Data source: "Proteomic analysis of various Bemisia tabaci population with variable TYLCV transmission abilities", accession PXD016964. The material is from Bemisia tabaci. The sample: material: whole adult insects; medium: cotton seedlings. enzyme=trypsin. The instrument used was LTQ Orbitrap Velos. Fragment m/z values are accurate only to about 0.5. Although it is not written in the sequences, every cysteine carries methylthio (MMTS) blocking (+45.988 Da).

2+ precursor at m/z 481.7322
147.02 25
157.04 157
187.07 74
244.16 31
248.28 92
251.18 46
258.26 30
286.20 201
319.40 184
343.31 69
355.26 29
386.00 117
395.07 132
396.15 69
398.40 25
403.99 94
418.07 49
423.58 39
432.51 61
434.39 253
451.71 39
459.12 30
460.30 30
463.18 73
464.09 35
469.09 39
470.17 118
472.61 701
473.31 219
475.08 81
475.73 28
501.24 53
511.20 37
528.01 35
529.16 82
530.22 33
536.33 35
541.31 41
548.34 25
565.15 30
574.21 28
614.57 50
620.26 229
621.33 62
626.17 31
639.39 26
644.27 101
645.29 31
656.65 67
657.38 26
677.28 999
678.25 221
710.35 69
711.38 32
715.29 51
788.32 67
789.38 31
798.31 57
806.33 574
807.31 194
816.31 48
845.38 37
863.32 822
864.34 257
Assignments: y(1) 147.02, y(2) 248.28, y(5) 620.26, y(6) 677.28, y(7) 806.33, y(7)^2 403.99, y(8) 863.32, b(2) 157.04, b(3) 286.20, b(5) 529.16, b(6) 644.27, b(7) 715.29, b(8) 816.31, y(8)-H2O 845.38, b(5)-H2O 511.20, b(6)-H2O 626.17, b(8)-H2O 798.31, a(5) 501.24, p-H2O^2 472.61, b(5) iso1 530.22, y(5) iso1 621.33, b(6) iso1 645.29, y(6) iso1 678.25, y(7) iso1 807.31, y(8) iso1 864.34
Putative peptide: VGEGWDATK (very strong)
Mods: none
Monoisotopic mass: 961.4505 Da
Matched intensity: 68%
Bond coverage: 8 of 8
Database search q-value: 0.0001
Precursor neutral mass: 961.450 Da
Residues whose order the peaks leave open: none